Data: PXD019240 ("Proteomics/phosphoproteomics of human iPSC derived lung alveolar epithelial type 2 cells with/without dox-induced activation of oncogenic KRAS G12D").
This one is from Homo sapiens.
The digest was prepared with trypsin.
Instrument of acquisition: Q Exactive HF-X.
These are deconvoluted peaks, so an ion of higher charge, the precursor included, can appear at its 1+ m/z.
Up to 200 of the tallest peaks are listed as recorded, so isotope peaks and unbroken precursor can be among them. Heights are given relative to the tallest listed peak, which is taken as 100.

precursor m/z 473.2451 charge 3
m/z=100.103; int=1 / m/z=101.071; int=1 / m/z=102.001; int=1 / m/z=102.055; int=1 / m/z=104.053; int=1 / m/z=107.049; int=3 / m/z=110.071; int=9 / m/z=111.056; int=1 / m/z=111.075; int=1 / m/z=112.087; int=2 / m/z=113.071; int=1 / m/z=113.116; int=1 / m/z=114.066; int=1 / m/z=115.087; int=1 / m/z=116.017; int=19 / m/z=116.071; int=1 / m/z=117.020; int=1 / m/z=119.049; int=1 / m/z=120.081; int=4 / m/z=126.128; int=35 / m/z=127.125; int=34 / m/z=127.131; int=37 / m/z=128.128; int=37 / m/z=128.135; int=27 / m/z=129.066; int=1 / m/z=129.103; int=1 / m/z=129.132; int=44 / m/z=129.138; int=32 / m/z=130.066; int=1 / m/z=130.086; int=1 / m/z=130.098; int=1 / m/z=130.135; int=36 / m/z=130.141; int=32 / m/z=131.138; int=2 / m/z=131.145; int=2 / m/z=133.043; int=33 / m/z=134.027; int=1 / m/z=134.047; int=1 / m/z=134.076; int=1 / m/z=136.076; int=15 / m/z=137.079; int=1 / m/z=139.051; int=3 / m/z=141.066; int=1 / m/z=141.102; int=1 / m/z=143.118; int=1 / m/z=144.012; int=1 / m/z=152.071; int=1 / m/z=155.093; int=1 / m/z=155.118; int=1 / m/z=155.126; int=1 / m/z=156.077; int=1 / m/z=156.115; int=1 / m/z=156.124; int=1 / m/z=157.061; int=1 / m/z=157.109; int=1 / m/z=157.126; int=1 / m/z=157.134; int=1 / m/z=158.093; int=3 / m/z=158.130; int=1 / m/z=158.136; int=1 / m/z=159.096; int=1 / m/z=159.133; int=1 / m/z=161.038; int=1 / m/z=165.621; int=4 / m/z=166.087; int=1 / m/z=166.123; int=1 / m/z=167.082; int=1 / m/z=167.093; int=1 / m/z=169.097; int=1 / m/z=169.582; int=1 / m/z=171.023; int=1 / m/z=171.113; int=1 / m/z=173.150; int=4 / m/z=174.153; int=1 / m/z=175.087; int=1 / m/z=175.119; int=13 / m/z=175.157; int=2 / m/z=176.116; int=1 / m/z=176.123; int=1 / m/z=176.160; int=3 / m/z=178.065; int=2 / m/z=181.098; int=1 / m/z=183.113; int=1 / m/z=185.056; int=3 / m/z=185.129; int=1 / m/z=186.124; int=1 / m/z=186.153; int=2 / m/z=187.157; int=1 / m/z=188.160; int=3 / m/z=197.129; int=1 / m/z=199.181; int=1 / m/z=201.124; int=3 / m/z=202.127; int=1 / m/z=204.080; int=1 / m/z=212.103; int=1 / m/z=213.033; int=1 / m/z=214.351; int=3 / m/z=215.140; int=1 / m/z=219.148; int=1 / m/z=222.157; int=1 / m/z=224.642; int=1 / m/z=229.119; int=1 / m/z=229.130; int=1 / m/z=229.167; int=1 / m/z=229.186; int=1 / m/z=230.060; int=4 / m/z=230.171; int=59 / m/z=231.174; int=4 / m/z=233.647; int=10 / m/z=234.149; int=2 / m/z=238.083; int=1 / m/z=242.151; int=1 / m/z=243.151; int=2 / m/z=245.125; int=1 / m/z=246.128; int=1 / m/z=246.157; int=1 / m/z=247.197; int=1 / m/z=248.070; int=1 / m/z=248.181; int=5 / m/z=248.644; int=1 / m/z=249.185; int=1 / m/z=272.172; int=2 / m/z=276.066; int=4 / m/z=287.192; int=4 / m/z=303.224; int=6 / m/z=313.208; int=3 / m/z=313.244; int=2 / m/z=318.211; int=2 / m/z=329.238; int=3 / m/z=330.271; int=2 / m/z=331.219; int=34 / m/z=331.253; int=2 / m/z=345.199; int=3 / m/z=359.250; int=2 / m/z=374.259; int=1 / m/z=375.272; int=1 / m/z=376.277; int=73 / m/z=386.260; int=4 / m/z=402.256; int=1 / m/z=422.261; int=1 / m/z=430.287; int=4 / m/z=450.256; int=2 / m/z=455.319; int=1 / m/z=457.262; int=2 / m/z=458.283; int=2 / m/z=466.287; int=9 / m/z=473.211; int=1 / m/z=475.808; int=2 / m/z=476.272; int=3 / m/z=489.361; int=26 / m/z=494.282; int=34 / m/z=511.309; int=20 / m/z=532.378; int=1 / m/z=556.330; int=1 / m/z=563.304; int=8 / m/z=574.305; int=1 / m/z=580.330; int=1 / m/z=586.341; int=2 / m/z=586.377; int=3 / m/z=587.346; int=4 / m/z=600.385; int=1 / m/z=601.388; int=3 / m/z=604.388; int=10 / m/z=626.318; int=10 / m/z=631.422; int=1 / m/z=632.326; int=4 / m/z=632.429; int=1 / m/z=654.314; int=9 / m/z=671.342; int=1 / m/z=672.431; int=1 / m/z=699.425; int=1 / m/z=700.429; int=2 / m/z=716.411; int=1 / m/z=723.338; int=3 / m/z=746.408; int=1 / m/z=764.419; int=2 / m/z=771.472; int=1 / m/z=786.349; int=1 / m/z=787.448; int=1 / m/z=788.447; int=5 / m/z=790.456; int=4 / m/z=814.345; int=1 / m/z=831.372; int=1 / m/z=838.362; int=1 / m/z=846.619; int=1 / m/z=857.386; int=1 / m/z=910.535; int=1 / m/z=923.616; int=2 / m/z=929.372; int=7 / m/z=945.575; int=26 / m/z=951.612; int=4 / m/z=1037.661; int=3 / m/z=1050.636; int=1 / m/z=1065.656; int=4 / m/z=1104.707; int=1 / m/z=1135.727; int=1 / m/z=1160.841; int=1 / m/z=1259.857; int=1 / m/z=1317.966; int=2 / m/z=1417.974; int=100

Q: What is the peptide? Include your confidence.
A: (tmt)-TYC(cam)C(cam)DLK(tmt), confident

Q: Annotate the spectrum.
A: y1 at 376.277; tag ion at 230.171; reporter at 129.132; reporter at 127.131; reporter at 128.128; reporter at 130.135; reporter at 126.128; b1 at 331.219; b2 at 494.282; reporter at 127.125; immonium C(cam) at 133.043; reporter at 129.138; reporter at 130.141; reporter at 128.135; y2 at 489.361; immonium Y at 136.076; y3 at 604.388; a3 at 626.318; a2 at 466.287; b3 at 654.314; b5 at 929.372; a1 at 303.224; tag ion isotope at 231.174; y3-H2O at 586.377; b2-H2O at 476.272; reporter at 131.138; y4 at 764.419; y1-NH3 at 359.250; reporter at 131.145; a4 at 786.349; immonium Y isotope at 137.079; y4-H2O at 746.408; immonium C(cam) isotope at 134.047; b4 at 814.345

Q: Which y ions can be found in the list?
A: y1, y2, y3 and y4.

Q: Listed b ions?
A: b1, b2, b3, b4 and b5.

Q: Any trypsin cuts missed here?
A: Missed sites: 0.

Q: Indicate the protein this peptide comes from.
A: Mitochondrial carrier homolog 2 (MTCH2, Q9Y6C9), residues 294 to 300.